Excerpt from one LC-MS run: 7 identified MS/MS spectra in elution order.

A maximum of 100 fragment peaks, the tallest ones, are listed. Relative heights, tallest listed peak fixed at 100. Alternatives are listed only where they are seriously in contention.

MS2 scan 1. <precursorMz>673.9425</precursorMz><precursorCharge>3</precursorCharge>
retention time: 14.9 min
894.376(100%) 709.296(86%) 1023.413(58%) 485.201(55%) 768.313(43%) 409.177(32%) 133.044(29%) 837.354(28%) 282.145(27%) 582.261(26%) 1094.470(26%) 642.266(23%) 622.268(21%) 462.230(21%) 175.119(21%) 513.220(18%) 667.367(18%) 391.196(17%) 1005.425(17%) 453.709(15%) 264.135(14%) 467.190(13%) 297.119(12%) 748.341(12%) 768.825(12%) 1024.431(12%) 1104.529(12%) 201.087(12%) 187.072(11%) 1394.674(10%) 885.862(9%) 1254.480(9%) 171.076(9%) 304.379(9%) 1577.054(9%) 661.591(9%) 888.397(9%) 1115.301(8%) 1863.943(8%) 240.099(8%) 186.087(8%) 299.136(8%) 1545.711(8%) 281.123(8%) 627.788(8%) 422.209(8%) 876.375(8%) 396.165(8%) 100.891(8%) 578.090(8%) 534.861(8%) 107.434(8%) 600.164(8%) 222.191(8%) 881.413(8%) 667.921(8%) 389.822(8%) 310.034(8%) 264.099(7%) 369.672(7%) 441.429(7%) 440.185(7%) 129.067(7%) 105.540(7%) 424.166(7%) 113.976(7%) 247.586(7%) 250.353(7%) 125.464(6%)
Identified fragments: 175.119 [y1], 391.196 [y3], 462.230 [y4], 622.268 [y5], 709.296 [y6], 837.354 [y7], 894.376 [y8], 1023.413 [y9], 1094.470 [y10], 1254.480 [y11], 768.313 [y14++], 171.076 [b1], 299.136 [b2], 485.201 [b4], 582.261 [b5], 876.375 [y8-H2O], 1005.425 [y9-H2O], 281.123 [b2-H2O], 467.190 [b4-H2O], 748.341 [b7-H2O], 186.087 [QG internal], 187.072 [GE internal], 201.087 [AE internal], 264.135 [PPS-H2O internal], 282.145 [PPS internal], 133.044 [immonium C(cam)]
Peptide call: (+42.01)-QQGEPPSC(+57.02)AEGQSC(+57.02)ASER 0.99

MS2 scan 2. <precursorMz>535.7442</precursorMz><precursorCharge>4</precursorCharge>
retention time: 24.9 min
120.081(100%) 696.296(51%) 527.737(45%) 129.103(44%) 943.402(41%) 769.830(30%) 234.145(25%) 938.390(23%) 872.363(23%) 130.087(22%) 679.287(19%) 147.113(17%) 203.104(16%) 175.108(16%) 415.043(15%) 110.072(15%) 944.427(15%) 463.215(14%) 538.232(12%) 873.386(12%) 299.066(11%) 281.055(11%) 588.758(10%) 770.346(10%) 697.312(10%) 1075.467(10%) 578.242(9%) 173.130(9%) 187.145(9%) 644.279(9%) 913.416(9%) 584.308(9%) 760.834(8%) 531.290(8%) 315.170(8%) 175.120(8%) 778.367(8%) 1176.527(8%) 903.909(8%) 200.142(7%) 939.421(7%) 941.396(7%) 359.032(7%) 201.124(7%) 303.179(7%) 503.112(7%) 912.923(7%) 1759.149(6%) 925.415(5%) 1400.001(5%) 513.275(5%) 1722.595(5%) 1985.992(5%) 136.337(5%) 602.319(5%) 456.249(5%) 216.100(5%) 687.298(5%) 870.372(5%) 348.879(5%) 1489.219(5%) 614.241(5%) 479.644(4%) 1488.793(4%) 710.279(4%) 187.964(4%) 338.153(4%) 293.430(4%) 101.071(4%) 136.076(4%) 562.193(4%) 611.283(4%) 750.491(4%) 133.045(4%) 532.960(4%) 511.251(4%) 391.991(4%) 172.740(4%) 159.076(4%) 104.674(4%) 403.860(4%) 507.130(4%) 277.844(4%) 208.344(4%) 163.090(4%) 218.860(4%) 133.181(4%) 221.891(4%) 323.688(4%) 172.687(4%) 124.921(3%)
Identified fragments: 175.120 [y1], 303.179 [y2], 463.215 [y3], 578.242 [y4], 679.287 [y5], 778.367 [y6], 938.390 [y7], 1075.467 [y8], 538.232 [y8++], 588.758 [y9++], 696.296 [y11++], 769.830 [y12++], 203.104 [b2], 531.290 [b6], 602.319 [b7], 644.279 [y10-NH3++], 687.298 [y11-H2O++], 760.834 [y12-H2O++], 903.909 [y16-H2O++], 456.249 [b5-H2O], 513.275 [b6-H2O], 584.308 [b7-H2O], 175.108 [a2], 216.100 [SAG internal], 101.071 [immonium Q], 110.072 [immonium H], 120.081 [immonium F], 133.045 [immonium C(cam)]
Peptide call: TTISAGAFSQTHC(+57.02)VTDC(+57.02)QR 0.99

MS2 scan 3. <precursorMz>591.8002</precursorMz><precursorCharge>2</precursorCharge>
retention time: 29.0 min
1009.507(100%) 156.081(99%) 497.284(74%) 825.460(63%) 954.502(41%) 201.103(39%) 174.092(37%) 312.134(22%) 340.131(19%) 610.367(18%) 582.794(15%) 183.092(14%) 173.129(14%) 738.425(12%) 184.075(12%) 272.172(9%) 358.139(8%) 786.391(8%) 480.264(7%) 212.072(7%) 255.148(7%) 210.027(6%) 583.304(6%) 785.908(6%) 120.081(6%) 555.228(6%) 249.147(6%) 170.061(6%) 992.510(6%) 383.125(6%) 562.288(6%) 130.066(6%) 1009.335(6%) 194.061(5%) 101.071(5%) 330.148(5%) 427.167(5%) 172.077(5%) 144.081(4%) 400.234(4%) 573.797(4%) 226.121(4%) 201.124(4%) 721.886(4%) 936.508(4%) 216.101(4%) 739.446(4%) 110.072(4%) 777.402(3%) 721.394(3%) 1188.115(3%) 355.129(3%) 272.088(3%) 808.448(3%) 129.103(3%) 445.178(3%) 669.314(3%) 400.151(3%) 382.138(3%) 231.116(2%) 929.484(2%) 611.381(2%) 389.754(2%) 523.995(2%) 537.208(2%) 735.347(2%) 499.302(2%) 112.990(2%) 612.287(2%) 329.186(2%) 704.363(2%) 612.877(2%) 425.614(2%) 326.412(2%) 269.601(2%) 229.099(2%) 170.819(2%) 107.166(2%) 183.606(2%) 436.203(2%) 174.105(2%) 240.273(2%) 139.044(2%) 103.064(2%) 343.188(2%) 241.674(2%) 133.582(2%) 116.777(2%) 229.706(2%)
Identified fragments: 272.172 [y2], 400.234 [y3], 497.284 [y4], 249.147 [y4++], 610.367 [y5], 738.425 [y6], 825.460 [y7], 954.502 [y8], 229.099 [b1], 358.139 [b2], 445.178 [b3], 255.148 [y2-NH3], 480.264 [y4-NH3], 721.394 [y6-NH3], 936.508 [y8-H2O], 340.131 [b2-H2O], 427.167 [b3-H2O], 555.228 [b4-H2O], 201.103 [a1], 330.148 [a2], 582.794 [p-H2O++], 216.101 [SQ internal], 226.121 [PQ internal], 329.186 [SQL internal], 101.071 [immonium Q]
Peptide call: (+42.01)-WESQLPQPR 0.99

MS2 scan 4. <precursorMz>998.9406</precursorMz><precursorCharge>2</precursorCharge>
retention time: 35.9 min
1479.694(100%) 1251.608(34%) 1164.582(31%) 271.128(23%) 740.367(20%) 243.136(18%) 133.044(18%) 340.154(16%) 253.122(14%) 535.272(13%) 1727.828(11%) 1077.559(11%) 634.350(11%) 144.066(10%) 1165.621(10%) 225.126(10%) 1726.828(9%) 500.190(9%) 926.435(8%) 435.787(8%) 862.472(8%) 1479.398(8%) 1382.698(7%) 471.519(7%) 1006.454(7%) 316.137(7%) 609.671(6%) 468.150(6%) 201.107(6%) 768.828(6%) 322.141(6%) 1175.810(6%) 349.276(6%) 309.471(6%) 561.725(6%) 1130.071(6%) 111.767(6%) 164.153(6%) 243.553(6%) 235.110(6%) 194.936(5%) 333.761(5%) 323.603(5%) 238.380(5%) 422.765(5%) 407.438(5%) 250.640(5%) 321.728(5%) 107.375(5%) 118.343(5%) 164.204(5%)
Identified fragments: 535.272 [y4], 634.350 [y5], 1077.559 [y9], 1164.582 [y10], 1251.608 [y11], 1479.694 [y13], 740.367 [y13++], 271.128 [b2], 253.122 [b2-H2O], 340.154 [b3-H2O], 500.190 [b4-H2O], 144.066 [a1], 243.136 [a2], 316.137 [PMS internal], 133.044 [immonium C(cam)]
Peptide call: (+42.01)-EVSC(+57.02)PMSSSQEVVSC(+57.02)LR 0.90

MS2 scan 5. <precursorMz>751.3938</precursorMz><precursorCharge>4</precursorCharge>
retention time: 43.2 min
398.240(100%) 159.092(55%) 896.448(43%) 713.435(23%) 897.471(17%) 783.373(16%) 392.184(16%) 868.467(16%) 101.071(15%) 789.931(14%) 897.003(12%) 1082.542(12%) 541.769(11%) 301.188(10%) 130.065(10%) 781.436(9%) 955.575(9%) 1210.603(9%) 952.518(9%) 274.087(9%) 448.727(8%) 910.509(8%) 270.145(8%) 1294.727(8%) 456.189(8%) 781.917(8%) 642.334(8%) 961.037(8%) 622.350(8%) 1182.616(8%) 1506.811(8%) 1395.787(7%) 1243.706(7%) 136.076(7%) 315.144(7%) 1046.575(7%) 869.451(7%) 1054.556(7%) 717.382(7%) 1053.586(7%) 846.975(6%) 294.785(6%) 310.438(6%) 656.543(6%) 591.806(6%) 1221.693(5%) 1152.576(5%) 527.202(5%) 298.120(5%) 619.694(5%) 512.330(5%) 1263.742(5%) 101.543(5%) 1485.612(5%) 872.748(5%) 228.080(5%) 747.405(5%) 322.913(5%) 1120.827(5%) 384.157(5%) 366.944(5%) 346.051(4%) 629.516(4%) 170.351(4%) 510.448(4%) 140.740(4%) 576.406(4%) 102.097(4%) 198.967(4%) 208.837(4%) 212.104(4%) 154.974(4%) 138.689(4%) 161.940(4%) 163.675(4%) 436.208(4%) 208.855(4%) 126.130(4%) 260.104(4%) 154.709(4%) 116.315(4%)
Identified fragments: 301.188 [y3], 398.240 [y4], 1221.693 [y11], 789.931 [y14++], 897.003 [y16++], 961.037 [y17++], 910.509 [y23+++], 274.087 [b2], 783.373 [b6], 392.184 [b6++], 896.448 [b7], 448.727 [b7++], 1082.542 [b8], 541.769 [b8++], 1210.603 [b9], 1182.616 [b19++], 622.350 [y6-NH3], 717.382 [y13-NH3++], 952.518 [y17-NH3++], 101.071 [immonium Q], 159.092 [immonium W]
Peptide call: (+42.01)-AC(+57.02)QRPQLWQTIQTQGHFQLQLPPGK 0.90

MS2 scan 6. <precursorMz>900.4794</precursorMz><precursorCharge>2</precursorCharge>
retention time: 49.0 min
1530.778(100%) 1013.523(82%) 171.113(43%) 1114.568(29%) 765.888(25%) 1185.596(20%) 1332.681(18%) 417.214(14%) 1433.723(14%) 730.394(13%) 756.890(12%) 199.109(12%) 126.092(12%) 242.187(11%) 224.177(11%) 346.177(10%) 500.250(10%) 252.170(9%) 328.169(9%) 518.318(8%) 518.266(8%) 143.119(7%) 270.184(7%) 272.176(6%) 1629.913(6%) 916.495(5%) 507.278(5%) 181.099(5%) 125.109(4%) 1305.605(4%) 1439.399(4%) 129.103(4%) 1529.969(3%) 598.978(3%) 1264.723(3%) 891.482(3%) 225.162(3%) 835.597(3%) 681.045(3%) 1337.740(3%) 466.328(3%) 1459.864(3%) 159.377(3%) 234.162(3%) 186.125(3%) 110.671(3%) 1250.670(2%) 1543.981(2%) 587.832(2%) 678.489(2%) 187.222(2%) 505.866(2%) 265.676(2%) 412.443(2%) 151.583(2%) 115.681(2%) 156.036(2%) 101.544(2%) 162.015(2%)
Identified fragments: 272.176 [y2], 518.318 [y4], 730.394 [y6], 1013.523 [y8], 1114.568 [y9], 1185.596 [y10], 1332.681 [y11], 1433.723 [y12], 1530.778 [y13], 765.888 [y13++], 171.113 [b1], 270.184 [b2], 756.890 [y13-H2O++], 252.170 [b2-H2O], 143.119 [a1], 242.187 [a2], 891.482 [p-H2O++], 181.099 [PT-H2O internal], 199.109 [PT internal], 328.169 [PTF-H2O internal], 346.177 [PTF internal], 417.214 [PTFA internal], 518.266 [PTFAT internal]
Peptide call: (+42.01)-KVPTFATPWPDFVPR 0.98

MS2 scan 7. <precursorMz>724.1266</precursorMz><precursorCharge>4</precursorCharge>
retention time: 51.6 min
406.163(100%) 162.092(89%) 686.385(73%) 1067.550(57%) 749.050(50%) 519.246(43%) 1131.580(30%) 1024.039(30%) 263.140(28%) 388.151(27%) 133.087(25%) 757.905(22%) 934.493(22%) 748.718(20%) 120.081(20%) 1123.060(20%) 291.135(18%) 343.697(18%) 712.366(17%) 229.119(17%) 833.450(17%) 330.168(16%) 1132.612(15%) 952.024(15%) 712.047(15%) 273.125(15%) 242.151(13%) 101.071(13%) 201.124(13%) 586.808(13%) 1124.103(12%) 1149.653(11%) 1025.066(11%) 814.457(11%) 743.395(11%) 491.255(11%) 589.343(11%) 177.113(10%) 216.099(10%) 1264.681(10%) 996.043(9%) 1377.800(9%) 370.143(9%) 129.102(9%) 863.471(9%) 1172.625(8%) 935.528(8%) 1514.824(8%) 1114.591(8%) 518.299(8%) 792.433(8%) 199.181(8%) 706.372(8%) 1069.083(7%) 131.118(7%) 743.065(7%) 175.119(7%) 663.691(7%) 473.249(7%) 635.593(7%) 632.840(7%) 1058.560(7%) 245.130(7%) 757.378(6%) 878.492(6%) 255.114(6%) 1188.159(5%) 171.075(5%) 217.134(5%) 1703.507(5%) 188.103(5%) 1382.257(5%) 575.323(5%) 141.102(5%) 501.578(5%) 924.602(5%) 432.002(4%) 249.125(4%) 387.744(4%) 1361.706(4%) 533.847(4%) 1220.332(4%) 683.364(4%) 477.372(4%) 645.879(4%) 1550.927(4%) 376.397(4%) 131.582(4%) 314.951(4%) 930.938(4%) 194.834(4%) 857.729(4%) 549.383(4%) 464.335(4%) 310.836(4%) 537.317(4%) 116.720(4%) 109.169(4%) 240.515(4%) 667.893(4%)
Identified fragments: 175.119 [y1], 518.299 [y4], 686.385 [y6], 343.697 [y6++], 833.450 [y7], 934.493 [y8], 575.323 [y10++], 632.840 [y11++], 1514.824 [y13], 757.905 [y13++], 814.457 [y14++], 952.024 [y16++], 1024.039 [y18++], 1067.550 [y19++], 712.047 [y19+++], 1131.580 [y20++], 291.135 [b2], 406.163 [b3], 519.246 [b4], 1132.612 [y10-NH3], 1058.560 [y19-H2O++], 1123.060 [y20-NH3++], 273.125 [b2-H2O], 388.151 [b3-H2O], 162.092 [a1], 263.140 [a2], 491.255 [a4], 188.103 [QS-CO internal], 201.124 [DL-CO internal], 216.099 [QS internal], 217.134 [FP-CO internal], 229.119 [DL internal], 242.151 [IQ internal], 245.130 [FP internal], 249.125 [TF internal], 330.168 [TDL internal], 101.071 [immonium Q], 120.081 [immonium F]
Peptide call: (+42.01)-FTDLIQSGSFQLHLDSKTFPAETIR 0.99

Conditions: Organism of origin: Homo sapiens. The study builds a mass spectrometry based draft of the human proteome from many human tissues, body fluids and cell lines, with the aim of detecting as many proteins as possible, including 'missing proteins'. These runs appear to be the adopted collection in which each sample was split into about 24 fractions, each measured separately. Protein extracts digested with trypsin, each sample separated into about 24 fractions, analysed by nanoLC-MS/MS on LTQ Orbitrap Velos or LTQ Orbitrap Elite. Enzyme used for proteolysis: trypsin. For these spectra the fragmentation method was HCD.